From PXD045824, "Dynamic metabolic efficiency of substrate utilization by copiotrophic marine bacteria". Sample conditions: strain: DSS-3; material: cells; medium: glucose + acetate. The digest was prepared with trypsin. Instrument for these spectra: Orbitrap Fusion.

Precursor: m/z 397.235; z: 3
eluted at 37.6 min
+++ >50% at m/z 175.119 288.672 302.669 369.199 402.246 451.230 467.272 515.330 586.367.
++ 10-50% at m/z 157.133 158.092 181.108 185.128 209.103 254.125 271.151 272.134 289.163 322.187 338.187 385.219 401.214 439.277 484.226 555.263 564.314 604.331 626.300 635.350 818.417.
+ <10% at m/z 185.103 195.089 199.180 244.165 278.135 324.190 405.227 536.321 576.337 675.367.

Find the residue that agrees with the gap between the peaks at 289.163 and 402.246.
The gap equals 113.083 and corresponds to leucine or isoleucine (L/I), which has a residue mass of 113.084.

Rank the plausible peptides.
NRPVHALIGGR
Conf.: very high

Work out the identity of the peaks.
b4 (467.272) | b5(2+) (302.669) | y4 (402.246) | y5 (515.330) | y6 (586.367) | y1 (175.119) | y3 (289.163) | internal HA (209.103) | a4 (439.277) | b6(2+) (338.187) | internal HAL (322.187) | y3-NH3 (272.134) | y1-NH3 (158.092) | b2-NH3 (254.125) | b2 (271.151) | b5 (604.331) | internal HA-CO (181.108) | internal AL-CO (157.133) | internal AL (185.128) | y4-NH3 (385.219) | b6 (675.367) | internal PVHA (405.227) | a5 (576.337)